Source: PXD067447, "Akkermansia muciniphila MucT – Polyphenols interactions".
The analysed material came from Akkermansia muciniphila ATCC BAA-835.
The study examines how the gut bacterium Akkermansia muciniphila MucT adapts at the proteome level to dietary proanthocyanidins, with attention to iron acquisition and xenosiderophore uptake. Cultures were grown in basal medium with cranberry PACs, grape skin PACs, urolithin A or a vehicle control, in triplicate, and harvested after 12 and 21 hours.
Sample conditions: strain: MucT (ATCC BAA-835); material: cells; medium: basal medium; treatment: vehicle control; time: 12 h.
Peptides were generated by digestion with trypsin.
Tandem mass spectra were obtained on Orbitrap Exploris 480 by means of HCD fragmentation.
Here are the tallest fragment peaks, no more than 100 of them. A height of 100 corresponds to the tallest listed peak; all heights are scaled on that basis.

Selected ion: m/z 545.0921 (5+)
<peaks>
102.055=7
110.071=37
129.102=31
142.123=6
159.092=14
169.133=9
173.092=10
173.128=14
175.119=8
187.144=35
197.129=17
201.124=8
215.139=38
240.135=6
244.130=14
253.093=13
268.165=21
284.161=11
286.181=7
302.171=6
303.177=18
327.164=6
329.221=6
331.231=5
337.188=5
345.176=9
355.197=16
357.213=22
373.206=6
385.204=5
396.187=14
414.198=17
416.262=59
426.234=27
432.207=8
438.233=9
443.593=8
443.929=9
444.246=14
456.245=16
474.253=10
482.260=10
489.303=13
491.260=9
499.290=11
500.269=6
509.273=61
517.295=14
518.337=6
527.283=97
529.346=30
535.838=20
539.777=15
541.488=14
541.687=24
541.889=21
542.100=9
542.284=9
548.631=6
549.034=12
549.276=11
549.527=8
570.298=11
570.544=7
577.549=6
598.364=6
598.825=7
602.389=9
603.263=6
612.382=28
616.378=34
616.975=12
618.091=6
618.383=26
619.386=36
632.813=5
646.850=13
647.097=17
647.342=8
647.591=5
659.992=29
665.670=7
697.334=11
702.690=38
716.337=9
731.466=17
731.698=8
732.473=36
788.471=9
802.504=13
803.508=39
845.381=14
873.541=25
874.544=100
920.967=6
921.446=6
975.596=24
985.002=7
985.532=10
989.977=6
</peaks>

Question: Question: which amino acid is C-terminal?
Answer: Arginine, written R.

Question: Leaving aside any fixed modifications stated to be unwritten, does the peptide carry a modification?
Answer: Negative.

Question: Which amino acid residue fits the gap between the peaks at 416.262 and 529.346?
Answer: Observed 113.084, residue mass 113.084, matched to leucine or isoleucine (L/I).

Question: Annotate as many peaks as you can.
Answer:
| m/z | ion |
|---|---|
| 175.119 | y(1) |
| 303.177 | y(2) |
| 416.262 | y(3) |
| 529.346 | y(4) |
| 616.378 | y(5) |
| 443.593 | y(11)³⁺ |
| 548.631 | y(13)³⁺ |
| 253.093 | b(2) |
| 539.777 | b(9)²⁺ |
| 632.813 | b(10)²⁺ |
| 697.334 | b(11)²⁺ |
| 616.975 | b(15)³⁺ |
| 659.992 | b(16)³⁺ |
| 702.690 | b(17)³⁺ |
| 731.698 | b(18)³⁺ |
| 598.364 | y(5)-H2O |
| 438.233 | b(7)-NH3²⁺ |
| 541.488 | parent-H2O⁵⁺ |
| 541.687 | parent-NH3⁵⁺ |
| 327.164 | int(EKS-H2O) |
| 329.221 | int(KSL) |
| 345.176 | int(EKS) |
| 102.055 | imm(E) |
| 110.071 | imm(H) |
| 159.092 | imm(W) |
| 443.929 | y(11)³⁺ isotope |
| 541.889 | parent-NH3⁵⁺ isotope |

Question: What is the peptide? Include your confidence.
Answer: HDLWRAIGEWEDRLAEKSLLQR (prob. 0.99)

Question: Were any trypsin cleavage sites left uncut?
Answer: Missed cleavage count: 3; located after R5, R13 and K17.

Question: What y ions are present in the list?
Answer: y1, y2, y3, y4, y5, y11 and y13.

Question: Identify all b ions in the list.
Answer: b2, b9, b10, b11, b15, b16, b17 and b18.

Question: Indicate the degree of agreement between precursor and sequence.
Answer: Expected m/z 545.0902; deviation +3.5 ppm.